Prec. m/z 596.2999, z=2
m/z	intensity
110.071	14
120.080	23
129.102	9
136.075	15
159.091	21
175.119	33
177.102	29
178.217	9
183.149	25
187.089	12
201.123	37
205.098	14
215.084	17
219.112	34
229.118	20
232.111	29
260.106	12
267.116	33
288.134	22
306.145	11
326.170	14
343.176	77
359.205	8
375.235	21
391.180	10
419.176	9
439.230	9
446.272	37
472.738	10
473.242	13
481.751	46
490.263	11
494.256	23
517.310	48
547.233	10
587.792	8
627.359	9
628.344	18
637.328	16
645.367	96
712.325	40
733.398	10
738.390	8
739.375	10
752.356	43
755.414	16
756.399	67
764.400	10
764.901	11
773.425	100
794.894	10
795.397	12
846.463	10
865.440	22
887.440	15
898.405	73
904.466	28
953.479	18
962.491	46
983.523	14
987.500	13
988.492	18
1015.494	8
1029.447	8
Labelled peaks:
ion	m/z
y1+	175.119
y3+	375.235
y4+	446.272
y5+	517.310
y6+	645.367
y7+	773.425
y8+	904.466
y9+	987.500
y9++	494.256
b2+	205.098
b3+	288.134
b4+	419.176
b5+	547.233
y6-H2O+	627.359
y6-NH3+	628.344
y7-H2O+	755.414
y7-NH3+	756.399
y8-NH3+	887.440
b2-H2O+	187.089
a2+	177.102
a4+	391.180
precursor-NH3++	587.792
internal-SL	201.123
internal-T[Dehydrated]M	215.084
internal-MQ-CO	232.111
internal-MQ	260.106
imm. F	120.080
Candidate: GFT[Dehydrated]MQQAASLR
Assignment confidence: 90%
Also possible: none
Theoretical neutral mass: 1190.5866 Da | Share of listed intensity explained: 50% | Backbone bonds with an ion: 8 of 10

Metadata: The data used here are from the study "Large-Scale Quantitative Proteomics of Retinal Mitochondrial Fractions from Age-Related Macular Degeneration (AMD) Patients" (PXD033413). Sample source (organism): Homo sapiens. Recorded for this sample: material: retinal pigment epithelium, organelle-enriched fraction; clinical group: no AMD (Minnesota Grading System stage 1). The peptides come from proteins digested with trypsin. MS/MS acquired on Orbitrap Fusion Lumos.